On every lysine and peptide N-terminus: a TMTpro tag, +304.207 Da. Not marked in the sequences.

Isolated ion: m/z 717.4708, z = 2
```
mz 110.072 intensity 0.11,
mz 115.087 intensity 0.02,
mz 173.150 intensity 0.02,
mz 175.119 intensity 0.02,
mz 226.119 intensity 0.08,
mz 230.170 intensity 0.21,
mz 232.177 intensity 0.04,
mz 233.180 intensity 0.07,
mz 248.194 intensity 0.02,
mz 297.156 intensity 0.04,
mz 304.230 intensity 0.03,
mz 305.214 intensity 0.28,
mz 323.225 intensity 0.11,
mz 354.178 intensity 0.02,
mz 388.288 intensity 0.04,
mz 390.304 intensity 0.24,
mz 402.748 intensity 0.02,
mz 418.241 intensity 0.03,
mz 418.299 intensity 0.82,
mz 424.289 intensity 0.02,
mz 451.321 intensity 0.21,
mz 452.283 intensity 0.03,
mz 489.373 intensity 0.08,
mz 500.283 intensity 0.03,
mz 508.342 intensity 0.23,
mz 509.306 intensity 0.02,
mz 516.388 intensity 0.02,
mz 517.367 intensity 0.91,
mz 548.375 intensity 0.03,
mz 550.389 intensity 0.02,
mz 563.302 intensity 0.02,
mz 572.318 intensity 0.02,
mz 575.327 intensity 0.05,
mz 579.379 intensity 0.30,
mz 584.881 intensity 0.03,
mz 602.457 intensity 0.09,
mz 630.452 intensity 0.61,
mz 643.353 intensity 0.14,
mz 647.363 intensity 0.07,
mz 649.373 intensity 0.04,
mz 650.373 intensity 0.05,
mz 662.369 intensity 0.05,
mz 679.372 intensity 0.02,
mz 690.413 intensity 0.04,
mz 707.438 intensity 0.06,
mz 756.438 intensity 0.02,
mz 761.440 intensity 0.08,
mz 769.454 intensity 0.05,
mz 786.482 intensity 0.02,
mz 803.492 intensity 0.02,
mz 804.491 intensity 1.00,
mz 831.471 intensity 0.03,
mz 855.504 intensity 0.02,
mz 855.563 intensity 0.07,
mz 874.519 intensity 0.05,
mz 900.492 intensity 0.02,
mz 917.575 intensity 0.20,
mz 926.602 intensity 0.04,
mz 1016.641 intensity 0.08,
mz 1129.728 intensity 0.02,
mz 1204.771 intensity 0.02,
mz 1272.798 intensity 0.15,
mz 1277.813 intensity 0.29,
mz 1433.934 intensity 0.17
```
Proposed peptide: LVLPQAGK (0.99)
Formula: C54[13C]14H118N12[15N]4O16 | Calculated monoisotopic mass: 1432.9263 Da | Precursor error: +0.5 ppm | Backbone bonds with an ion: 7 of 7 | From protein: Obscurin (OBSCN, Q5VST9) | Protein positions: 1131-1138 | Taxon: Homo sapiens | Residues whose order the peaks leave open: none
Assigned peaks: y1 +K (451.321), y2 +G (508.342), y3 +A (579.379), y4 +Q (707.438), y5 +P (804.491), y5++ (402.748), y6 +L (917.575), y7 +V (1016.641), b1 +L (418.299), b2 +V (517.367), b3 +L (630.452), b5 +PQ (855.563), b6 +A (926.602), y4-NH3 (690.413), a1 (390.304), a2 (489.373), a3 (602.457), prec (1433.934), internal PQ (226.119), internal PQA (297.156), internal PQAG (354.178), intact tag (305.214)

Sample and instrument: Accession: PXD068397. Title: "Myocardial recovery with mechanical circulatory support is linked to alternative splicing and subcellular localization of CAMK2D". The sample derives from Homo sapiens. Proteins were cut into peptides with trypsin. These spectra were measured on Q Exactive HF-X. Multiply charged fragments may be listed at their singly charged m/z, since the data were charge-deconvoluted.